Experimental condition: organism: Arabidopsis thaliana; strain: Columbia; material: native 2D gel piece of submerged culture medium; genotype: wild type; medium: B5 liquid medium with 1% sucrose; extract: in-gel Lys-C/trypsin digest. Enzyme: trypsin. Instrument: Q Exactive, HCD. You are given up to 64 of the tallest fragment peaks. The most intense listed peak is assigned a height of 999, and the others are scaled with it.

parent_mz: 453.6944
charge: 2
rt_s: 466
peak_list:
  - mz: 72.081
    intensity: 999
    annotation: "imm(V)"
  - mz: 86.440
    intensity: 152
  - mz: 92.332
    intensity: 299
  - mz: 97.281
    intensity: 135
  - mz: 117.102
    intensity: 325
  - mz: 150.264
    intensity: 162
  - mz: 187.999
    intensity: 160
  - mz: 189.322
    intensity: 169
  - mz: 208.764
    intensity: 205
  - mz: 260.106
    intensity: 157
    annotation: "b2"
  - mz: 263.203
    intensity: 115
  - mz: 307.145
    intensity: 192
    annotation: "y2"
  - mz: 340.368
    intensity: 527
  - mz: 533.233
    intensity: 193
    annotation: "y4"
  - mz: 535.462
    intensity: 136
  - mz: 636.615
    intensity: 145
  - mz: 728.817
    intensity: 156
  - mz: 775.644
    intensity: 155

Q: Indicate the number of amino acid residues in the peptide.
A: Number of residues: 7.

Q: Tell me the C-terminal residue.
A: Lysine, i.e. K.

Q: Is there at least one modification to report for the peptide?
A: Yes, the peptide bears carbamidomethylation on C2 and carbamidomethylation on C6.

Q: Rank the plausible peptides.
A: VC[+57.0215]NPEC[+57.0215]K [probable, 95%]

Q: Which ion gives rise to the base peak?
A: The ion imm(V) gives the peak at m/z 72.081; it corresponds to the immonium ion of valine.

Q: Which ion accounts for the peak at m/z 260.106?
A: m/z 260.106, ion b2, the first 2 residues (VC), charge 1+.

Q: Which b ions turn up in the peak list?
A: b2.

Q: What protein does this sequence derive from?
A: Myrosinase 4 (TGG4, Q8GRX1, Arabidopsis thaliana), residues 26 to 32; the same sequence is also encoded elsewhere (other genes: 17).